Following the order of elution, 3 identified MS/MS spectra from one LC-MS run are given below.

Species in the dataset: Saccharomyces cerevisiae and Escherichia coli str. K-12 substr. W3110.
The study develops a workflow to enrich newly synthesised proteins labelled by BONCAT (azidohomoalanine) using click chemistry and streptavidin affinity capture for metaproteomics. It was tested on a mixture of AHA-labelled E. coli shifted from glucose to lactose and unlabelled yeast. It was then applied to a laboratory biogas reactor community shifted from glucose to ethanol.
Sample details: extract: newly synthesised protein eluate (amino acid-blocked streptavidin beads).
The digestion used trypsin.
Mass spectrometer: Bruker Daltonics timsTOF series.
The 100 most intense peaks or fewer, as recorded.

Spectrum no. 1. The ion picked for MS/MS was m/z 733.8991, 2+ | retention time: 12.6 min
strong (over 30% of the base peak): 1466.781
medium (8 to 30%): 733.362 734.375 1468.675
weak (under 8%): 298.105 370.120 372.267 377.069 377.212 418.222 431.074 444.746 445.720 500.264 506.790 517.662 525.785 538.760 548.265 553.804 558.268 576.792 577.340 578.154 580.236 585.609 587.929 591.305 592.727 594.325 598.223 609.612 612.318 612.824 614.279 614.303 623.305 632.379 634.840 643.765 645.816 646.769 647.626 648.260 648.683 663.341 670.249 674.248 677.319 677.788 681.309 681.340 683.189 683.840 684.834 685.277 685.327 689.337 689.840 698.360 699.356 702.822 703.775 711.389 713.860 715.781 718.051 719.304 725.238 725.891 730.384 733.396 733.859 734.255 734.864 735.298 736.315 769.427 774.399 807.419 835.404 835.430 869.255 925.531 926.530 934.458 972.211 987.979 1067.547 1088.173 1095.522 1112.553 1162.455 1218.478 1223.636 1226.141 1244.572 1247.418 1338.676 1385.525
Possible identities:
* AQDVQRHPYKPK (90%)
Modifications: none; Error: +3.2 ppm; Matched intensity: 46%; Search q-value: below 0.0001; Species: Escherichia coli; Order not fixed by the main ion series: A1-Q5, P8-Y9, P11-K12
Identified fragments: 298.105 -> b3-NH3, 372.267 -> y3, 548.265 -> b9²⁺, 612.318 -> b10²⁺, 612.824 -> b10²⁺+i, 632.379 -> y5, 681.340 -> b6-NH3, 698.360 -> b6, 769.427 -> y6, 807.419 -> a7, 835.404 -> b7, 925.531 -> y7, 926.530 -> y7+i, 1095.522 -> b9, 1223.636 -> b10, 1466.781 -> prec

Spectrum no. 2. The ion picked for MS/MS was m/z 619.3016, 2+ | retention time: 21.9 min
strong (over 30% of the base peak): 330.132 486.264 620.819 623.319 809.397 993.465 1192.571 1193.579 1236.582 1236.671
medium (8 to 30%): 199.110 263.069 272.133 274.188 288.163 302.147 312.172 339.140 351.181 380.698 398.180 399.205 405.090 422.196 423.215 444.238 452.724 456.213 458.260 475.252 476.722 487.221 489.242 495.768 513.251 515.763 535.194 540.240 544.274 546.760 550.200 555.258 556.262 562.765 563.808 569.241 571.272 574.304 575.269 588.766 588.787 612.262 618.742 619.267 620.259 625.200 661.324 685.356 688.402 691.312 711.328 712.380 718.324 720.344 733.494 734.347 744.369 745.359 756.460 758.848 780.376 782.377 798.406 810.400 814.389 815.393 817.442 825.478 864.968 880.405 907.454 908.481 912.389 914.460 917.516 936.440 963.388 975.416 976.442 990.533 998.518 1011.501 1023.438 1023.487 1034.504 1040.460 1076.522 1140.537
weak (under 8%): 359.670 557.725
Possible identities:
* DVDVWHPDVR (90%)
Modifications: none; Error: -0.1 ppm; Matched intensity: 16%; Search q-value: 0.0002; Species: Escherichia coli; Order not fixed by the main ion series: D1-V2, P7-D8, V9-R10
Identified fragments: 274.188 -> y2, 312.172 -> y5²⁺, 330.132 -> b3, 486.264 -> y4, 623.319 -> y5, 809.397 -> y6, 810.400 -> y6+i, 908.481 -> y7, 1023.487 -> y8

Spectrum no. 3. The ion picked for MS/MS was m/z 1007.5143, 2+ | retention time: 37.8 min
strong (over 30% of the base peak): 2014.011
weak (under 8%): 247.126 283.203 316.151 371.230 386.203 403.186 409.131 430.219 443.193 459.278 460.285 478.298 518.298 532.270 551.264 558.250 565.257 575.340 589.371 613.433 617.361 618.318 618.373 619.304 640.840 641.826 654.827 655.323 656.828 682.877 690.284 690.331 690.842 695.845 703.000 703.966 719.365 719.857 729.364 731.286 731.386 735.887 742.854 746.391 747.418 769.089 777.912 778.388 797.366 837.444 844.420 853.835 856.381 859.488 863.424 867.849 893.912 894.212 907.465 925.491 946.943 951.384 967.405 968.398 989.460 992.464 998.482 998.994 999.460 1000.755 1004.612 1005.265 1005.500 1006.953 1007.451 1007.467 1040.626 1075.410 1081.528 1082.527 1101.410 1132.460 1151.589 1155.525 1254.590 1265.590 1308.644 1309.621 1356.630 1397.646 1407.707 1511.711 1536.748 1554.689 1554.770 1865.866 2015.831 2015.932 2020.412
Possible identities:
* KIEFVEIYEPFSEGQAK (90%)
Modifications: none; Error: +2.3 ppm; Matched intensity: 57%; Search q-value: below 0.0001; Species: Escherichia coli; Order not fixed by the main ion series: K1-E3, E6-I7, P10-F11, E13-K17
Identified fragments: 371.230 -> b3, 386.203 -> y4-NH3, 518.298 -> b4, 532.270 -> y5, 589.371 -> a5, 617.361 -> b5, 619.304 -> y6, 690.331 -> y12-H2O²⁺, 859.488 -> b7, 863.424 -> y8, 992.464 -> y9, 1151.589 -> b9, 1155.525 -> y10, 1397.646 -> y12, 2014.011 -> prec